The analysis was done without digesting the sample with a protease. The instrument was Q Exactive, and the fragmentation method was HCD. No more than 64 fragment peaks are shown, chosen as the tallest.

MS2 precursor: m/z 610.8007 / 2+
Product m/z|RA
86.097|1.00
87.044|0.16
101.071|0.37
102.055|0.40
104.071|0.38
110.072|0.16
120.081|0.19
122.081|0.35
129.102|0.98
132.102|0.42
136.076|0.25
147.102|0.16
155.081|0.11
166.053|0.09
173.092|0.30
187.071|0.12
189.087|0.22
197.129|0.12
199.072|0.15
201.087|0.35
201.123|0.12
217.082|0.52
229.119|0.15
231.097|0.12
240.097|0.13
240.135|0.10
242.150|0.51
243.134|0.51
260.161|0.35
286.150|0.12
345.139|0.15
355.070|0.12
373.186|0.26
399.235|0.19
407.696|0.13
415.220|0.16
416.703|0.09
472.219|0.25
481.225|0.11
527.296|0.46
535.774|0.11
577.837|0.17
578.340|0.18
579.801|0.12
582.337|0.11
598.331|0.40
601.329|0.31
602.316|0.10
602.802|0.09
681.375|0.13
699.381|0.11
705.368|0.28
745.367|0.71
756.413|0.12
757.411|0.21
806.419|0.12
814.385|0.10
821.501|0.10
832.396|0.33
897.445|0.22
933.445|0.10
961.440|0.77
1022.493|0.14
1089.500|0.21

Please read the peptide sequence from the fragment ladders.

Precursor (2+) at m/z 610.8007: neutral mass 1219.587 Da.

b ions read from the N-terminal end; the starting point is a proton (1.007):
b2 286.150: +285.143 = a gap, perhaps E + R, or V + W
b3 399.235: +113.085 = L/I
b4 527.296: +128.061 = Q
b5 598.331: +71.035 = A
b6 745.367: +147.036 = M(+15.99)
b7 832.396: +87.029 = S
b8 961.440: +129.044 = E
b9 1089.500: +128.060 = Q
Difference between MH+ less water and the last b ion: 113.08 = L/I

These singly charged ions give only part of the sequence: [285.143 Da]LQAM(ox)SEQL. Mass does not tell L from I, so L stands for either.

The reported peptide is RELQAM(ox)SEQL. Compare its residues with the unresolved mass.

285.143: RE, 285.144 by calculation
The whole peptide comes to 1219.587 Da, against 1219.587 measured.

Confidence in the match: 0.99
Ion assignments: 86.097: immonium L/I; 101.071: immonium Q; 102.055: immonium E; 132.102: y1; 242.150: y2-H2O; 243.134: y2-NH3; 260.161: y2; 286.150: b2; 345.139: internal SEQ; 373.186: b6²⁺; 399.235: b3; 407.696: b7-H2O²⁺; 416.703: b7²⁺; 472.219: b8-H2O²⁺; 481.225: b8²⁺; 527.296: b4; 598.331: b5; 745.367: b6; 814.385: b7-H2O; 832.396: b7; 897.445: b8-CH4SO; 933.445: a8; 961.440: b8; 1089.500: b9